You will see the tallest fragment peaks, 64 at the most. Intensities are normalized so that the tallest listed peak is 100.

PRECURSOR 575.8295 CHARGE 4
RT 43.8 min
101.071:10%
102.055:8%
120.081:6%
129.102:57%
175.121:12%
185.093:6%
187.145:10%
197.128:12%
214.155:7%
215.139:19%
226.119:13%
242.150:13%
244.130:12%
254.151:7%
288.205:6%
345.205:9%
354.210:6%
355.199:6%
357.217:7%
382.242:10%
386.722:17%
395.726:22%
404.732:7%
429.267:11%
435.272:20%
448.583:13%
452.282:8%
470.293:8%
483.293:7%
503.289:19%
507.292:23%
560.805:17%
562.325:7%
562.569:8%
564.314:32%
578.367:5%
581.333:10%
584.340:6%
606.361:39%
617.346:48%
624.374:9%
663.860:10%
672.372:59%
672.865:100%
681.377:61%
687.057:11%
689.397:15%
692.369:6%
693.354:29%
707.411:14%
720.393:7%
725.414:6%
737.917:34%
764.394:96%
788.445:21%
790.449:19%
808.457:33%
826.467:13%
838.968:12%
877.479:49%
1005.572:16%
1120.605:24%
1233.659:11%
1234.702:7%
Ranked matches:
1. EIKPGVTTLQLDKIAEEFIR - 99%
PTMs: none
Elemental formula: C104H174N26O32
Precursor mass error: +4.4 ppm
Bond coverage: 14 of 19
Protein's organism: Cellulophaga lytica
Assignments: 175.121 -> y1 +R, 288.205 -> y2 +I, 435.272 -> y3 +F, 564.314 -> y4 +E, 693.354 -> y5 +E, 764.394 -> y6 +A, 877.479 -> y7 +I, 1005.572 -> y8 +K, 503.289 -> y8++, 1120.605 -> y9 +D, 560.805 -> y9++, 617.346 -> y10++ +L, 681.377 -> y11++ +Q, 737.917 -> y12++ +L, 788.445 -> y13++ +T, 838.968 -> y14++ +T, 624.374 -> b6, 725.414 -> b7 +T, 826.467 -> b8 +T, 672.372 -> y11-H2O++, 672.865 -> y11-NH3++, 507.292 -> b5-H2O, 254.151 -> b5-H2O++, 606.361 -> b6-H2O, 707.411 -> b7-H2O, 354.210 -> b7-H2O++, 808.457 -> b8-H2O, 404.732 -> b8-H2O++, 102.055 -> a1, 215.139 -> a2, 214.155 -> int. LQ-CO, 242.150 -> int. LQ, 244.130 -> int. DK, 355.199 -> int. PGVT, 357.217 -> int. LDK, 382.242 -> int. KPGV, 101.071 -> immonium Q, 120.081 -> immonium F

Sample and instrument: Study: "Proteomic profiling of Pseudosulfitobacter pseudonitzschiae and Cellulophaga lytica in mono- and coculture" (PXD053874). Organisms in this study: Cellulophaga lytica and Pseudosulfitobacter pseudonitzschiae. Sample details: material: cells from agar colonies; medium: RMAR agar (1.2% agar). Proteins were subjected to digestion with trypsin. Spectra from Orbitrap Exploris 480, fragmentation method HCD.